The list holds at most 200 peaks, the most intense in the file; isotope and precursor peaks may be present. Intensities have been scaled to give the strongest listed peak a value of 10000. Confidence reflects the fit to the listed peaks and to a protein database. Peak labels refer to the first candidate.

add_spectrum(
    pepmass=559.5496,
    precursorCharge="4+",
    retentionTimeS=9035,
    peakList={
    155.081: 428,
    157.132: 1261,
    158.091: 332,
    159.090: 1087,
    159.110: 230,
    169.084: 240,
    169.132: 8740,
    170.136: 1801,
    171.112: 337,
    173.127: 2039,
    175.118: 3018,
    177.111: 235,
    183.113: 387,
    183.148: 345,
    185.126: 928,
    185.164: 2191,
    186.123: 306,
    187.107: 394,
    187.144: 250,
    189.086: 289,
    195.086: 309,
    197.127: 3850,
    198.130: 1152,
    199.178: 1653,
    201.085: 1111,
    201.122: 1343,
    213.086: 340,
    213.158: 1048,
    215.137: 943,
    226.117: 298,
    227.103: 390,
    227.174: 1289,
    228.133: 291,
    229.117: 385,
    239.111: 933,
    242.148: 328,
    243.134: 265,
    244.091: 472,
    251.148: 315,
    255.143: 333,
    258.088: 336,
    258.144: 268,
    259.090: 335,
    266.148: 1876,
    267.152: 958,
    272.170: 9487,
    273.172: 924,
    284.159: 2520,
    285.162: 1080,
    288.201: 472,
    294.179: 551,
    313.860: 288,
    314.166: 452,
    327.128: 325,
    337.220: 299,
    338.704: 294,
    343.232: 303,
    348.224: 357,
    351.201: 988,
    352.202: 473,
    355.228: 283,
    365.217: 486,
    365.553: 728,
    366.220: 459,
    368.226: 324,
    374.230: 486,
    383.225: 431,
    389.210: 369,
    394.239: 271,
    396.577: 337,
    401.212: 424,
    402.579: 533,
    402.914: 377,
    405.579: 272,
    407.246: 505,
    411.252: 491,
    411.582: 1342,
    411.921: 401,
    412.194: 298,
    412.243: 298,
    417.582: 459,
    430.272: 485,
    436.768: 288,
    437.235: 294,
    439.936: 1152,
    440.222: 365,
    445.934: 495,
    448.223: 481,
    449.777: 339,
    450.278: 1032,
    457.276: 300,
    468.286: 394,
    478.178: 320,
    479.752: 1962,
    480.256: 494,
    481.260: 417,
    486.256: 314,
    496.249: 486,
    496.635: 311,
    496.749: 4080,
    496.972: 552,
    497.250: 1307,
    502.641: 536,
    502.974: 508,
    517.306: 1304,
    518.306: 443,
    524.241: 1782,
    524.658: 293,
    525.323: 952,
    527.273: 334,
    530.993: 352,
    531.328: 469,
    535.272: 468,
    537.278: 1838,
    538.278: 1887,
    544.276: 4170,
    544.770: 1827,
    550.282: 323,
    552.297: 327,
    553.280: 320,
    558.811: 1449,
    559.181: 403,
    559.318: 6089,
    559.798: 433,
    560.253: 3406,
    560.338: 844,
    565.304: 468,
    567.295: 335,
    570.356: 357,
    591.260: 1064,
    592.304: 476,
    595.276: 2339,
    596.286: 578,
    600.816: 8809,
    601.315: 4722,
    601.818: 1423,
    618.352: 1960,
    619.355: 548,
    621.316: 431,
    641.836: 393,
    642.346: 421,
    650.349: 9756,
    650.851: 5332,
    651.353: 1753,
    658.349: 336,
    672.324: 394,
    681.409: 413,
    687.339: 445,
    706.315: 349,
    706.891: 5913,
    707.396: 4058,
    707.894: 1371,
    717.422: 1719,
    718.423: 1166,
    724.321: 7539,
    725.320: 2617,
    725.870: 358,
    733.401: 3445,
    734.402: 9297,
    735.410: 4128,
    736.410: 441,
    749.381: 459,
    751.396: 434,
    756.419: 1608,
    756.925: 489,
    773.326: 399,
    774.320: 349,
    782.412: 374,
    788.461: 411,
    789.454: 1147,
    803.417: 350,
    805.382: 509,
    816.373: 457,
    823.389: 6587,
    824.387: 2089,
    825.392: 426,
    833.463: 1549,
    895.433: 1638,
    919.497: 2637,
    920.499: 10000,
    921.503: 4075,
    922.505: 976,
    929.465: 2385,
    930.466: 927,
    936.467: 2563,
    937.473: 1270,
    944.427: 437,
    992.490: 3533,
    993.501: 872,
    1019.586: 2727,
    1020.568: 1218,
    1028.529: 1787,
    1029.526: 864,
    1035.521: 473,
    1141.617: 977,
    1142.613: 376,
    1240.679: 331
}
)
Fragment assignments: [(175.12, "y1 +R"), (272.17, "y2 +P"), (401.21, "y3 +E"), (658.35, "y5 +KE"), (479.75, "y8²⁺ +SGR"), (544.28, "y9²⁺ +E"), (600.82, "y10²⁺ +L"), (650.35, "y11²⁺ +V"), (706.89, "y12²⁺ +L"), (756.42, "y13²⁺ +V"), (239.11, "b2 +TH"), (524.24, "b5 +DGL"), (595.28, "b6 +A"), (724.32, "b7 +E"), (823.39, "b8 +V"), (412.19, "b8²⁺"), (936.47, "b9 +L"), (158.09, "y1-NH3"), (255.14, "y2-NH3"), (535.27, "y9-H2O²⁺"), (592.30, "y10-NH3²⁺"), (641.84, "y11-NH3²⁺"), (706.32, "b7-H2O"), (805.38, "b8-H2O"), (496.25, "a5"), (242.15, "int. GLA"), (314.17, "int. LAE"), (273.17, "y2 M+1"), (480.26, "y8²⁺ M+1"), (601.32, "y10²⁺ M+1"), (601.82, "y10²⁺ M+2"), (650.85, "y11²⁺ M+1"), (651.35, "y11²⁺ M+2"), (707.40, "y12²⁺ M+1"), (707.89, "y12²⁺ M+2"), (725.32, "b7 M+1"), (756.93, "y13²⁺ M+1"), (824.39, "b8 M+1"), (825.39, "b8 M+2"), (937.47, "b9 M+1")]
Likeliest peptide: THDGLAEVLVLESGRKEEPR (99%)
Chemical formula: C95H159N29O33
Precursor error: +1.7 ppm
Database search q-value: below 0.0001
Protein's organism: Macaca mulatta
Neutral mass: 2234.169 Da
Order taken from the database: T1-H2, D3-L5, S13-R15, K16-E17

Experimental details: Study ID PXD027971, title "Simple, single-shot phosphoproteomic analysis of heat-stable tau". Species listed for the study: Macaca mulatta and Rattus norvegicus. The digest was prepared with trypsin. Instrument = Q Exactive.